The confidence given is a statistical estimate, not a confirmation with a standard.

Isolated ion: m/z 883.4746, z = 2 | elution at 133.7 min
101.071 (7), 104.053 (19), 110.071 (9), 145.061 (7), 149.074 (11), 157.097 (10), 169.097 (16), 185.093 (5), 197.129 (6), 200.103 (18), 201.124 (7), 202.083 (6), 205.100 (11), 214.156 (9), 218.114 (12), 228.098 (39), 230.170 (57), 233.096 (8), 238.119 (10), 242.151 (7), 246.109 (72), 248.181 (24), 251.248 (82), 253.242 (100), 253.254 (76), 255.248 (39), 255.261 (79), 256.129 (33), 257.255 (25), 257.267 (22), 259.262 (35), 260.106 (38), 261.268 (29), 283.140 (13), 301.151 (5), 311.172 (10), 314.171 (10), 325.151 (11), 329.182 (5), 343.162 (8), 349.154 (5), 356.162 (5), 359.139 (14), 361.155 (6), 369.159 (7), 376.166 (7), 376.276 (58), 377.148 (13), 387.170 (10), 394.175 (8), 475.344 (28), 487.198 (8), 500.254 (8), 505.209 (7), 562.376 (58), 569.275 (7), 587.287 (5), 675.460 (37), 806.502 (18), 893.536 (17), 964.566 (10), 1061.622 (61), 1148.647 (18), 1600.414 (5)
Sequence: SGTMQLSPASMLSVK[+229.1629]
Confidence: 99%
Modifications: a TMT 6/10/11-plex tag on K15; Theoretical neutral mass: 1764.9317 Da; Precursor error: +1.7 ppm; Intensity explained: 47%; Backbone bonds with an ion: 13 of 14; Taxon: Mytilus galloprovincialis; Order taken from the database: S1-G2
Peak annotations:
376.276 → y1
475.344 → y2
562.376 → y3
675.460 → y4
806.502 → y5
893.536 → y6
964.566 → y7
1061.622 → y8
1148.647 → y9
145.061 → b2
246.109 → b3
377.148 → b4
505.209 → b5
228.098 → b3-H2O
359.139 → b4-H2O
487.198 → b5-H2O
218.114 → a3
349.154 → a4
238.119 → SPA-H2O internal
256.129 → SPA internal
311.172 → QLS-H2O internal
329.182 → QLS internal
343.162 → SPAS internal
361.155 → TMQ internal
387.170 → PASM internal
500.254 → PASML internal
587.287 → PASMLS internal
101.071 → imm Q
104.053 → imm M
230.170 → tag ion

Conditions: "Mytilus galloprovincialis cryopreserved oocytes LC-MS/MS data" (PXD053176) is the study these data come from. The sample material stems from Mytilus galloprovincialis. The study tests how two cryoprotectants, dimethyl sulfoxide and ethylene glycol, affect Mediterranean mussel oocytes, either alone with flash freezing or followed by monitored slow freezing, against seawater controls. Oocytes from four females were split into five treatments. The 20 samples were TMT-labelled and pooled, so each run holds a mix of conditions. Conditions of this sample: material: oocytes; multiplexed conditions: seawater control, DMSO 1.5 M, ethylene glycol 1.5 M, each cryoprotectant with flash freezing or monitored slow freezing; fraction: 6. Proteins were cut into peptides with trypsin. The mass spectrometer was LTQ Orbitrap Elite.